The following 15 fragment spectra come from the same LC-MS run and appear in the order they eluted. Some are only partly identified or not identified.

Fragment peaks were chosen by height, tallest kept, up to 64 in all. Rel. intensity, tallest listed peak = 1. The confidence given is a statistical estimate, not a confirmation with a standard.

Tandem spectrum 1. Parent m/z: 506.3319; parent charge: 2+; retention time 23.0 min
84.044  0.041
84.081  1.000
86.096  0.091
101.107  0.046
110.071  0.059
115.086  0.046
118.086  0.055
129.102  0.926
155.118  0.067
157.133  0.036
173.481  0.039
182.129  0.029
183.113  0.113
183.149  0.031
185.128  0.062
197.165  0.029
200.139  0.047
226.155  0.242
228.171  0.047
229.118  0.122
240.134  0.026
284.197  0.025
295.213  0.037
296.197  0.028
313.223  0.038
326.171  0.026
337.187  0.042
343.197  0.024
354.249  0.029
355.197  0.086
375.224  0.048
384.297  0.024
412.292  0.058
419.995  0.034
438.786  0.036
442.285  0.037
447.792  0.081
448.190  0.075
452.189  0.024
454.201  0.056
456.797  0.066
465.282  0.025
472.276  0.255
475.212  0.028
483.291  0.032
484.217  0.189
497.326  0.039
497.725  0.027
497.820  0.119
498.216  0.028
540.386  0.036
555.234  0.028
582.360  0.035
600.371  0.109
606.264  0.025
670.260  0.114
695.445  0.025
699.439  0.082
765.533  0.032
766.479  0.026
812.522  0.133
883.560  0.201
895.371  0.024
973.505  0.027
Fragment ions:
ion	m/z
Imm-E-H2O	84.044
Imm-K-NH3	84.081
Imm-L/I	86.096
a1+	101.107
y1+	118.086
b2-H2O+	182.129
b2-NH3+	183.113
b2+	200.139
y2-H2O+	229.118
internal ALV	284.197
b3-H2O+	295.213
b3-NH3+	296.197
b3+	313.223
internal PKE-H2O	337.187
internal KPK	354.249
internal PKE	355.197
y3+	375.224
a4+	384.297
b4+	412.292
b8-H2O++	438.786
y8++	442.285
b8++	447.792
y4+	472.276
internal KPKE	483.291
precursor-H2O++	497.326
precursor-NH3++	497.820
b5+	540.386
y5-H2O+	582.360
y5+	600.371
y6+	699.439
b7+	765.533
y7+	812.522
y8+	883.560
Best candidate: KALVKPKEV
Confidence: confident
Chemical formula: C47H86N12O12
Further peaks fit a co-eluting peptide: AM[Oxidation]HAQDPQV [z=2] - y3+ 343.197, b5+ 555.234, b6+ 670.260, b8+ 895.371

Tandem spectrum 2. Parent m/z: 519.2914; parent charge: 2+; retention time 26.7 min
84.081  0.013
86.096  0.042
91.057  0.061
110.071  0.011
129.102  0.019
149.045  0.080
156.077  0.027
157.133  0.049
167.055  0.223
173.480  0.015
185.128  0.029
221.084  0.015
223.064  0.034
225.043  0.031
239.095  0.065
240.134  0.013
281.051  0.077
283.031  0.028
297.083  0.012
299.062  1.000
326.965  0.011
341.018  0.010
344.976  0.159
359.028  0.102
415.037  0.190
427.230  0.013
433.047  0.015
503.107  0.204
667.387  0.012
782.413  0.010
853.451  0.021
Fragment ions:
ion	m/z
Imm-K-NH3	84.081
Imm-L/I	86.096
Imm-H	110.071
y1+	156.077
a2+	157.133
b2+	185.128
y8++	427.230
y6+	667.387
y7+	782.413
y8+	853.451
Best candidate: ALADGVQKVH
Confidence: fairly confident
Chemical formula: C45H76N14O14

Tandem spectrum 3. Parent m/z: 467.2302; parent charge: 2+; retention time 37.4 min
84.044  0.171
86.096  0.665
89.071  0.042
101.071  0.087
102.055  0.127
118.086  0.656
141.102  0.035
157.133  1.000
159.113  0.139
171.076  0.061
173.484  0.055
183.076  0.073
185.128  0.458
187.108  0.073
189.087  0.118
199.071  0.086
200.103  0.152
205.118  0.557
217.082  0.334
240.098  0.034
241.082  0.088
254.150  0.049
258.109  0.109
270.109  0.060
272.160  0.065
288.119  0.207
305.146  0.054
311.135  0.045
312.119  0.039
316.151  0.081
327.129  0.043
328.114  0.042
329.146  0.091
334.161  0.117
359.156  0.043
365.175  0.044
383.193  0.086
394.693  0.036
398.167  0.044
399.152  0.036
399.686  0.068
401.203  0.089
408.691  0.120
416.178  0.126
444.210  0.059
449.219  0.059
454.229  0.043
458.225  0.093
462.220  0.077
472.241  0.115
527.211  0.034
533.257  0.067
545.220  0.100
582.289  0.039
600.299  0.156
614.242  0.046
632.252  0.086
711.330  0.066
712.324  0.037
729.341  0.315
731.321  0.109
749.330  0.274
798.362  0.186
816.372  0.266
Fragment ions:
ion	m/z
Imm-E-H2O	84.044
Imm-L/I	86.096
Imm-Q	101.071
Imm-E	102.055
y1+	118.086
a2+	157.133
b2+	185.128
y2-H2O+	187.108
internal SE-CO	189.087
internal SE-H2O	199.071
internal AQ	200.103
y2+	205.118
internal SE	217.082
internal QE-H2O	240.098
b3-H2O+	254.150
internal QE	258.109
internal SEA-H2O	270.109
b3+	272.160
internal SEA	288.119
internal EAQ-H2O	311.135
y3-H2O+	316.151
internal EAQ	329.146
y3+	334.161
b4-H2O+	383.193
b4+	401.203
internal SEAQ	416.178
y4-H2O+	444.210
b5-H2O+	454.229
precursor-H2O++	458.225
y4+	462.220
b5+	472.241
y5+	533.257
b6-H2O+	582.289
b6+	600.299
b7-H2O+	711.330
b7+	729.341
y7-H2O+	731.321
y7+	749.330
b8-H2O+	798.362
b8+	816.372
Best candidate: AISEAQESV
Confidence: confident
Chemical formula: C38H64N10O17

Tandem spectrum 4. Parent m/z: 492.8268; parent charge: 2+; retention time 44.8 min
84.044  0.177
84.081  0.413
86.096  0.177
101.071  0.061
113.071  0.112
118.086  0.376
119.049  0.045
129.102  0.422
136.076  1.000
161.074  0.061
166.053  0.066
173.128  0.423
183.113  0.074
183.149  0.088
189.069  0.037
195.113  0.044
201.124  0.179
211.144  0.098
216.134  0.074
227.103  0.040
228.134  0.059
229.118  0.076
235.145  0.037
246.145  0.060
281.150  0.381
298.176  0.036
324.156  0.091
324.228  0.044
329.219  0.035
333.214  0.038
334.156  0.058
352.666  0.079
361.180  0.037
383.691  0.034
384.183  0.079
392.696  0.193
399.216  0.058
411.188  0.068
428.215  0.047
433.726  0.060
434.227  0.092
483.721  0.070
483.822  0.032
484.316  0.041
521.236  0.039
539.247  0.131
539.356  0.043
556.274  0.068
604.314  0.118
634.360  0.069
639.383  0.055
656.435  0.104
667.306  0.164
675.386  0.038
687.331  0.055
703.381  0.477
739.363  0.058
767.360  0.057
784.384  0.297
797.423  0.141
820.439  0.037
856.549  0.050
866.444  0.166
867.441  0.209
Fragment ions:
ion	m/z
Imm-K-NH3	84.081
Imm-L/I	86.096
y1+	118.086
b2+	216.134
b3+	329.219
precursor-H2O++	483.822
precursor-NH3++	484.316
b5+	539.356
y6+	656.435
y8+	856.549
Best candidate: KSIPITVKV
Confidence: tentative
Could also be: KTVPLLSKV - doubtful
Another sequence also explains some of the peaks.
Further peaks fit a co-eluting peptide: SLPPESQQV [z=2] - b2+ 201.124, y2+ 246.145, b3+ 298.176, y6+ 687.331, b7+ 739.363, y7+ 784.384

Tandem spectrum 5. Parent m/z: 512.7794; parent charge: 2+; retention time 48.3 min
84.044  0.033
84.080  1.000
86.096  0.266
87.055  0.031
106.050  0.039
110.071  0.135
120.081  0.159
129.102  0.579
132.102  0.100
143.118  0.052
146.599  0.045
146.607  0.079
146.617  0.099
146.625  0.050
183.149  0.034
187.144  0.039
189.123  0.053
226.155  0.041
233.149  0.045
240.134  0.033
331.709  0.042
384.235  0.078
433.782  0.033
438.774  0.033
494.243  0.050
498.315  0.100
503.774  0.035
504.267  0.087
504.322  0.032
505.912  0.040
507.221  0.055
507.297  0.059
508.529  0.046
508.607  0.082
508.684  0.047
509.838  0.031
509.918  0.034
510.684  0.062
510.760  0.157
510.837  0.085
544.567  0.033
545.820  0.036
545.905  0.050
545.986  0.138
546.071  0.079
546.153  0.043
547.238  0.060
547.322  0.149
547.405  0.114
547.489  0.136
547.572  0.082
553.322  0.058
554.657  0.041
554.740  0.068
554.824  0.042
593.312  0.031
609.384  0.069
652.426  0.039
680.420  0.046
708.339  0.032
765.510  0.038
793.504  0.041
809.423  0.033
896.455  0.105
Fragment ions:
ion	m/z
Imm-K-NH3	84.080
Imm-L/I	86.096
Imm-F	120.081
y1+	132.102
y2+	189.123
precursor-H2O++	503.774
precursor-NH3++	504.267
y7+	809.423
y8+	896.455
Best candidate: KSMKFVDGL
Confidence: leaning
Could also be: KPPGMDPIGI - doubtful
Another sequence also explains some of the peaks.
Further peaks fit a co-eluting peptide: RLNPKALTL [z=2] - y2+ 233.149, b3+ 384.235, b5+ 609.384, b6+ 680.420, b7+ 793.504

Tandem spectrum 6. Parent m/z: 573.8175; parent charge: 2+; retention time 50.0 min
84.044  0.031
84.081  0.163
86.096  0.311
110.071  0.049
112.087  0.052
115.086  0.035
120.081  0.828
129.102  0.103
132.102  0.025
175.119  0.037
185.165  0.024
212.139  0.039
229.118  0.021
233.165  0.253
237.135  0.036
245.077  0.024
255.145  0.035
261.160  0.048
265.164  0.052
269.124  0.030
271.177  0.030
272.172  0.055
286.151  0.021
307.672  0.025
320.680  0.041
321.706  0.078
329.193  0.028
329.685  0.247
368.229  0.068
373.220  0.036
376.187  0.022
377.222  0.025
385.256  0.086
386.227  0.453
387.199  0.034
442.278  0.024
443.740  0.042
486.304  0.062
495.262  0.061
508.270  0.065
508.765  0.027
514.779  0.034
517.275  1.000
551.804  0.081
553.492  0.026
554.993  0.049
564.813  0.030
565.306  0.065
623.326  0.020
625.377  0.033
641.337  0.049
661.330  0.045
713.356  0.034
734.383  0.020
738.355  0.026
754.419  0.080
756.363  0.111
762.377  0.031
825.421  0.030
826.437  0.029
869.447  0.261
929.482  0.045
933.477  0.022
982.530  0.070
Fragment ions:
ion	m/z
Imm-E-H2O	84.044
Imm-L/I	86.096
Imm-R-NH3	112.087
Imm-F	120.081
y1+	132.102
internal LD	229.118
a2+	233.165
internal DE	245.077
b2+	261.160
y2-NH3+	271.177
internal ER	286.151
y5++	321.706
y3-NH3+	368.229
b3+	376.187
y6-H2O++	377.222
y3+	385.256
y6++	386.227
internal ERT	387.199
y7++	443.740
y4+	486.304
b8++	508.270
precursor-H2O++	564.813
precursor-NH3++	565.306
y5-NH3+	625.377
b5+	661.330
a6+	734.383
y6-NH3+	754.419
b6+	762.377
y7-NH3+	869.447
y8-NH3+	982.530
Best candidate: FLDERTPRL
Confidence: confident
Chemical formula: C51H83N15O15

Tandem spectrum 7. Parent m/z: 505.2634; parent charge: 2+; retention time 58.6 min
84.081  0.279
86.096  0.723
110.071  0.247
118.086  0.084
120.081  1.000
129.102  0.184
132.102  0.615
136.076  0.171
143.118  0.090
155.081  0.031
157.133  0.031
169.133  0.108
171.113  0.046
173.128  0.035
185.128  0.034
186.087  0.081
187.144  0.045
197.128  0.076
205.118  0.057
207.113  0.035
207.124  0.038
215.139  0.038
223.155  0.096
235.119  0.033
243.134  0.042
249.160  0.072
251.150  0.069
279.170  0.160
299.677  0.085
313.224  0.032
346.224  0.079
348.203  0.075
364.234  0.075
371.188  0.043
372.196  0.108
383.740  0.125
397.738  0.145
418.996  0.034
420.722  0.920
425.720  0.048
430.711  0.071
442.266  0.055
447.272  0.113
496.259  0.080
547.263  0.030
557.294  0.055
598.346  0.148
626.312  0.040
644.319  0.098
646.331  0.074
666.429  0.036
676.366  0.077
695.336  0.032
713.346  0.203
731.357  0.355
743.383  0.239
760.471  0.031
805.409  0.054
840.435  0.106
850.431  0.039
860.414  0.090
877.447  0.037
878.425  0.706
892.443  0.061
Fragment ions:
ion	m/z
Imm-K-NH3	84.081
Imm-L/I	86.096
Imm-F	120.081
y1+	132.102
internal AL-CO	157.133
internal AL	185.128
internal LE-CO	215.139
internal LE	243.134
y2+	279.170
b3+	313.224
b8-H2O++	430.711
b4+	442.266
precursor-H2O++	496.259
b5+	557.294
b6-H2O+	626.312
b6+	644.319
b7-H2O+	713.346
b7+	731.357
a8+	850.431
b8-H2O+	860.414
b8+	878.425
Best candidate: KALEDSSFL
Confidence: confident
Chemical formula: C45H72N10O16

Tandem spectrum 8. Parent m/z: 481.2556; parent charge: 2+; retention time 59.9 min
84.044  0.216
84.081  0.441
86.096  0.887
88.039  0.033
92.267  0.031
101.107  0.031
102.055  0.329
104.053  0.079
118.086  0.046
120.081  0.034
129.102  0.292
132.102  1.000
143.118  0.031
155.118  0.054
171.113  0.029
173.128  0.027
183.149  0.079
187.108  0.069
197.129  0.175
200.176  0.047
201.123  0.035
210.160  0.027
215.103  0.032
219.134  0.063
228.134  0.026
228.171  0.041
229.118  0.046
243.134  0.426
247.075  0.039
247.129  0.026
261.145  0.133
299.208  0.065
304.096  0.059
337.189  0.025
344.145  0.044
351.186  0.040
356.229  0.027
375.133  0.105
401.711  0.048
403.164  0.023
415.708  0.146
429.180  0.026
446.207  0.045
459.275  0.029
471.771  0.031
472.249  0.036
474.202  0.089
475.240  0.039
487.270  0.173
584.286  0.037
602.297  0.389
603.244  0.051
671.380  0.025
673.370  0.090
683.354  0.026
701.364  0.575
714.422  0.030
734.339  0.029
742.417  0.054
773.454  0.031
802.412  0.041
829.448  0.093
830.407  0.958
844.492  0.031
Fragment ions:
ion	m/z
Imm-E-H2O	84.044
Imm-K-NH3	84.081
Imm-L/I	86.096
Imm-D	88.039
a1+	101.107
Imm-E	102.055
Imm-M	104.053
y1+	132.102
internal VA-CO	143.118
internal VA	171.113
internal DV-CO	187.108
a2+	200.176
internal VE-CO	201.123
b2-H2O+	210.160
internal DV	215.103
internal VAG	228.134
b2+	228.171
internal VE	229.118
y2-H2O+	243.134
internal MD	247.075
y2+	261.145
b3+	299.208
internal GMD	304.096
internal DVE	344.145
b7++	351.186
b4+	356.229
internal AGMD	375.133
internal GMDV	403.164
b8++	415.708
a5+	459.275
precursor-H2O++	472.249
y4+	475.240
b5+	487.270
b6-H2O+	584.286
b6+	602.297
a7+	673.370
b7-H2O+	683.354
b7+	701.364
y7+	734.339
a8+	802.412
b8+	830.407
Best candidate: KVAGMDVEL
Confidence: confident
Chemical formula: C41H72N10O14S

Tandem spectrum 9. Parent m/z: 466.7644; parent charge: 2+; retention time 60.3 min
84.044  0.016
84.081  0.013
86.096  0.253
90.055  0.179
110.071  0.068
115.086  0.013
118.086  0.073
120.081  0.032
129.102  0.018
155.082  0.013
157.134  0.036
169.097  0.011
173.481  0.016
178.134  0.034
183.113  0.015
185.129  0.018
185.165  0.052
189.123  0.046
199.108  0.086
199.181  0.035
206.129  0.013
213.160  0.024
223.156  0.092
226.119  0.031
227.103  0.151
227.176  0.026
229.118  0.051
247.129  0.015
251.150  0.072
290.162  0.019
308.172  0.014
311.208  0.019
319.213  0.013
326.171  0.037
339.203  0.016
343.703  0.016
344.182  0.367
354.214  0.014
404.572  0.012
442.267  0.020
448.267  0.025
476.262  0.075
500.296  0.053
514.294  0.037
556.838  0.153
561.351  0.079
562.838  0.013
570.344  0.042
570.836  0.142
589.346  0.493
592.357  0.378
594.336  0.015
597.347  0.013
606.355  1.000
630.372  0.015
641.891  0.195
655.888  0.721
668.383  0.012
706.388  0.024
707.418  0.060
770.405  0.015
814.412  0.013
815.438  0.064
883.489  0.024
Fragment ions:
ion	m/z
Imm-E-H2O	84.044
Imm-L/I	86.096
Imm-H	110.071
y1+	118.086
a2+	223.156
internal GPA	226.119
y2-H2O+	229.118
y2+	247.129
b2+	251.150
b3-H2O+	290.162
b3+	308.172
y3-H2O+	326.171
internal IGPA	339.203
b7++	343.703
y3+	344.182
a5+	448.267
b5+	476.262
a6+	561.351
b6+	589.346
b7-H2O+	668.383
b8+	815.438
Best candidate: HIGPAIPEV
Confidence: confident
Chemical formula: C43H69N11O12

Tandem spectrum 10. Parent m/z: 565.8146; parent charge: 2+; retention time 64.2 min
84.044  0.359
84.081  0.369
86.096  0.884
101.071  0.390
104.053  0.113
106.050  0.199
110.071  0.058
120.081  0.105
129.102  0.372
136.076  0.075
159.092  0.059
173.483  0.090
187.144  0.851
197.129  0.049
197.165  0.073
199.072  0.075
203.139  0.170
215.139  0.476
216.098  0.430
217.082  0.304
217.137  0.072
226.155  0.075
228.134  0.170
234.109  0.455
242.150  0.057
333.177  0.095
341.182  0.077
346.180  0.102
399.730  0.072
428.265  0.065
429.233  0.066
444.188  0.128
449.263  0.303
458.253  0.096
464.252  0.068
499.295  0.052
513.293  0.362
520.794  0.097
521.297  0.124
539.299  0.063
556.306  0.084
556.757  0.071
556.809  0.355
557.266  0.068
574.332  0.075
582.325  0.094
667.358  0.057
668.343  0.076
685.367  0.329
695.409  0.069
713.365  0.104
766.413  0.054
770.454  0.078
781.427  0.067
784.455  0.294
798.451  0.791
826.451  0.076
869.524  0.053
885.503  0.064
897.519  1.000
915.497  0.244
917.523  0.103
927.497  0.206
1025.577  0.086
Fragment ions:
ion	m/z
Imm-E-H2O	84.044
Imm-K-NH3	84.081
Imm-L/I	86.096
Imm-Q	101.071
y1+	106.050
Imm-W	159.092
y2-H2O+	216.098
y2-NH3+	217.082
internal VQ	228.134
y2+	234.109
internal QI	242.150
y3+	333.177
b6++	399.730
b3+	428.265
y4-NH3+	429.233
internal WEQ	444.188
b7++	449.263
b8++	513.293
b4-H2O+	539.299
y5-H2O+	556.306
precursor-H2O++	556.809
b5-H2O+	667.358
b5-NH3+	668.343
b5+	685.367
a6+	770.454
b6-NH3+	781.427
b6+	798.451
a7+	869.524
b7+	897.519
b8+	1025.577
Best candidate: KLWEQIVQS
Confidence: confident
Chemical formula: C52H83N13O15

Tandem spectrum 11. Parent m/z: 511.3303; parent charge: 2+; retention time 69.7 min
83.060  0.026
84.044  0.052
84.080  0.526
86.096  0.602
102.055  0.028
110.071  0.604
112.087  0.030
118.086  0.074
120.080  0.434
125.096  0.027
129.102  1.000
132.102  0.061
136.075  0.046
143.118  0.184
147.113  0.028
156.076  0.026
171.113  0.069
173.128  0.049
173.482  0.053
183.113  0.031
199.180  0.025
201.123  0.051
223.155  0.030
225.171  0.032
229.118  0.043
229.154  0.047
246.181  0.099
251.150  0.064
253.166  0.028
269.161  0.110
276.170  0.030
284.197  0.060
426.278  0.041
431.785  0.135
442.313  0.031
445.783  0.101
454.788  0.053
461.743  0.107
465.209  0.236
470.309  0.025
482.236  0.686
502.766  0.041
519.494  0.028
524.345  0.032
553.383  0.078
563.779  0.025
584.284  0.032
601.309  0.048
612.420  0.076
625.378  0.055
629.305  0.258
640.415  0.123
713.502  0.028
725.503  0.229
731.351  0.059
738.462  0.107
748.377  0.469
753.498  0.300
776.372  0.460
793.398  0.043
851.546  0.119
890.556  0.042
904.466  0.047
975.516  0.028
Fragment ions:
ion	m/z
Imm-L/I	86.096
Imm-H	110.071
Imm-R-NH3	112.087
y1+	132.102
a2+	143.118
b2+	171.113
y2-H2O+	251.150
y2+	269.161
b3+	284.197
y7++	426.278
b8++	445.783
internal LIRS	470.309
b5+	553.383
a6+	612.420
y5+	625.378
b6+	640.415
a7+	725.503
y6+	738.462
b7+	753.498
y7+	851.546
b8+	890.556
Best candidate: GLLIRSIHL
Confidence: confident
Chemical formula: C47H84N14O11

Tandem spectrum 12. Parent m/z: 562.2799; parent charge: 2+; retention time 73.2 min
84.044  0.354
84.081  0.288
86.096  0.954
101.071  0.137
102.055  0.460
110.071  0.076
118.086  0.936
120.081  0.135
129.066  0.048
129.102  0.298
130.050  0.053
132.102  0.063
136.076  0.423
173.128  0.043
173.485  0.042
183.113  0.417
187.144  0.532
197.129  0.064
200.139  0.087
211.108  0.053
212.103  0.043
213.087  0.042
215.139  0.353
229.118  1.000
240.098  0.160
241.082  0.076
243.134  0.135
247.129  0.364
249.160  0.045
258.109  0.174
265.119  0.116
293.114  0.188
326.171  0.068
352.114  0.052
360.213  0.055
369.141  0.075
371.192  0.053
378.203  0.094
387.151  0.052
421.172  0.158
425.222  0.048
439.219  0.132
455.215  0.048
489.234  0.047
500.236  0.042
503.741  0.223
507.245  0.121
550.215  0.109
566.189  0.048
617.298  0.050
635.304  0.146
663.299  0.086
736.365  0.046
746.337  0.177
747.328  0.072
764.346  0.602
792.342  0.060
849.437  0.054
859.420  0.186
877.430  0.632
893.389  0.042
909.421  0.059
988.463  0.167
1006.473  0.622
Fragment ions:
ion	m/z
Imm-E-H2O	84.044
Imm-L/I	86.096
Imm-Q	101.071
Imm-E	102.055
y1+	118.086
Imm-Y	136.076
a2+	187.144
b2-H2O+	197.129
b2+	215.139
y2-H2O+	229.118
internal EQ-H2O	240.098
internal EI	243.134
y2+	247.129
internal EQ	258.109
internal YE-CO	265.119
internal YE	293.114
y3+	360.213
internal EQE-H2O	369.141
internal QEI	371.192
b3+	378.203
internal EQE	387.151
internal YEQ	421.172
b4-H2O+	489.234
internal EQEI	500.236
b4+	507.245
internal YEQE	550.215
b5-H2O+	617.298
b5+	635.304
b6-H2O+	746.337
b6+	764.346
a7+	849.437
b7-H2O+	859.420
b7+	877.430
y7+	909.421
b8-H2O+	988.463
b8+	1006.473
Best candidate: TLYEQEIEV
Confidence: confident
Chemical formula: C50H78N10O19

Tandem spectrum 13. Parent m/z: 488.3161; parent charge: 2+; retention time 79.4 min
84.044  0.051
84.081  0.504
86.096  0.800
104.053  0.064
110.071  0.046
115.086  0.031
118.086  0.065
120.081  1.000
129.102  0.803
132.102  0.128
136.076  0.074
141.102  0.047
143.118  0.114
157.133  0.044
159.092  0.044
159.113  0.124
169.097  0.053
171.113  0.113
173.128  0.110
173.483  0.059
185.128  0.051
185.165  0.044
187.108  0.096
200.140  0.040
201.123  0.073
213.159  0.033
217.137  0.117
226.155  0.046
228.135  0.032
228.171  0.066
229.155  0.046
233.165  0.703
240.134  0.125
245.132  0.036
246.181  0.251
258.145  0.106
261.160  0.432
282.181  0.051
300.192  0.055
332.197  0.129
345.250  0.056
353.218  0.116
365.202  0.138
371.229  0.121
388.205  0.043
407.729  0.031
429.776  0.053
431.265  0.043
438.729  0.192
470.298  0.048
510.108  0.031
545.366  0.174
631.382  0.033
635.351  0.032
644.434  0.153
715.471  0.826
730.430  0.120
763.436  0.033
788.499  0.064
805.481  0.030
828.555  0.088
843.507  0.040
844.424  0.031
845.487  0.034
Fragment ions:
ion	m/z
Imm-K-NH3	84.081
Imm-L/I	86.096
y1+	118.086
Imm-F	120.081
internal AV-CO	143.118
internal LA-CO	157.133
internal VS-CO	159.113
internal VS-H2O	169.097
internal AV	171.113
internal SL-CO	173.128
internal LA	185.128
internal LV-CO	185.165
internal VS	187.108
internal SL	201.123
internal LV	213.159
y2-H2O+	228.171
y2-NH3+	229.155
a2+	233.165
internal AVS-H2O	240.134
y2+	246.181
internal AVS	258.145
b2+	261.160
internal VSL-H2O	282.181
internal VSL	300.192
b3+	332.197
y3+	345.250
internal LAVS	371.229
b8++	429.776
b4+	431.265
y5+	545.366
b6+	631.382
y6+	644.434
y7+	715.471
y8+	828.555
Best candidate: FLAVSLVKV
Confidence: confident
Chemical formula: C48H82N10O11

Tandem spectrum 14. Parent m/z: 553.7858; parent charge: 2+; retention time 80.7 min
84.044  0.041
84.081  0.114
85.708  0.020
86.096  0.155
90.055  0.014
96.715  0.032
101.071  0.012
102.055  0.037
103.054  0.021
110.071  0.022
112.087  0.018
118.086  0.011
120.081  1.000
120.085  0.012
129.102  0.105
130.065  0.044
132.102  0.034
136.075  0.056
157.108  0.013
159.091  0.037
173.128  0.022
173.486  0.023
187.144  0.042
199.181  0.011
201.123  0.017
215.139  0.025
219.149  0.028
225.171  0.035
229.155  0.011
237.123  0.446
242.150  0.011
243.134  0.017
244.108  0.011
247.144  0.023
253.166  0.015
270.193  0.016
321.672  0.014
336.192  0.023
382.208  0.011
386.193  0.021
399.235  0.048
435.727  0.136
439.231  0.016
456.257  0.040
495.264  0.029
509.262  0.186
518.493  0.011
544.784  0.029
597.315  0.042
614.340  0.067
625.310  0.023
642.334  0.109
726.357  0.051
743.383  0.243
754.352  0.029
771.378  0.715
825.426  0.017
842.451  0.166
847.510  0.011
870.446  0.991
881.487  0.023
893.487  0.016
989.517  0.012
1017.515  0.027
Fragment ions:
ion	m/z
Imm-E-H2O	84.044
Imm-L/I	86.096
y1+	90.055
Imm-E	102.055
Imm-R-NH3	112.087
Imm-F	120.081
Imm-W	159.091
internal LE-CO	215.139
internal VF-CO	219.149
y2+	237.123
internal LE	243.134
internal GW	244.108
internal VF	247.144
b2-NH3+	253.166
b2+	270.193
b5++	321.672
y3+	336.192
b3-NH3+	382.208
b6++	386.193
b3+	399.235
b7++	435.727
b4-NH3+	439.231
b4+	456.257
b8++	509.262
precursor-H2O++	544.784
a5+	614.340
b5-NH3+	625.310
b5+	642.334
a6+	743.383
b6-NH3+	754.352
b6+	771.378
a7+	842.451
b7+	870.446
a8+	989.517
b8+	1017.515
Best candidate: RLEGWEVFA
Confidence: confident
Chemical formula: C52H75N13O14

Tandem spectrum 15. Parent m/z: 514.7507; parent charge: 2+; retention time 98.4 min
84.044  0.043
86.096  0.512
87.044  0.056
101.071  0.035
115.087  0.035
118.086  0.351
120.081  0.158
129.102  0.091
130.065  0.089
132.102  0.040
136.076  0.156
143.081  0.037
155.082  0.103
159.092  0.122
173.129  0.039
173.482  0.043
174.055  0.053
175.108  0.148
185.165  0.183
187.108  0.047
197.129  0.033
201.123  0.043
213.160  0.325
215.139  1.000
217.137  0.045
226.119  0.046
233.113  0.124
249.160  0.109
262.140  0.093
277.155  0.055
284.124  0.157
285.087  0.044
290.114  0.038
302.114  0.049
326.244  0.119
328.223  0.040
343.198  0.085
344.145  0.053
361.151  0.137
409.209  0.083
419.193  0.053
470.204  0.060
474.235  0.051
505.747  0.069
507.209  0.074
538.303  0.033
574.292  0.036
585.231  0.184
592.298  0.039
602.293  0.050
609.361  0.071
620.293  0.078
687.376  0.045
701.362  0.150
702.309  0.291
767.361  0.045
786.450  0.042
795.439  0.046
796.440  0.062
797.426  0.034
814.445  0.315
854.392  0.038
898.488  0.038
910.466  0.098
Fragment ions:
ion	m/z
Imm-L/I	86.096
y1+	118.086
Imm-F	120.081
Imm-Y	136.076
y2+	175.108
a2+	249.160
y3+	262.140
b2+	277.155
internal IDD	344.145
y4+	409.209
precursor-H2O++	505.747
b4+	507.209
a5+	592.298
b5+	620.293
b6+	767.361
b7+	854.392
Best candidate: YIDDIFSGV
Confidence: confident
Chemical formula: C48H69N9O16
Further peaks fit a co-eluting peptide: VLLPGEWDV [z=2] - b2+ 213.160, y2+ 233.113, b3+ 326.244, y3+ 419.193, b6+ 609.361, y6+ 702.309, b7+ 795.439, b8+ 910.466

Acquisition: Sample source (organism): Homo sapiens. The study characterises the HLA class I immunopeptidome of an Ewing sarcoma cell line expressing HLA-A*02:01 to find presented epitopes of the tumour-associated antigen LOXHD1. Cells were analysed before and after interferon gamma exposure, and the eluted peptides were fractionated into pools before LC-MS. Sample conditions: run type: fraction series; strain: SK-N-MC expressing HLA-A*02:01; material: cells; health: Ewing sarcoma; treatment: interferon gamma; dose: 100 IU/mL; time: 24 h; extract: HLA class I peptides (bb7.2 immunoprecipitation); fraction: 10. No protease was used to prepare these peptides. Precursors were fragmented using HCD; instrument: Orbitrap Fusion.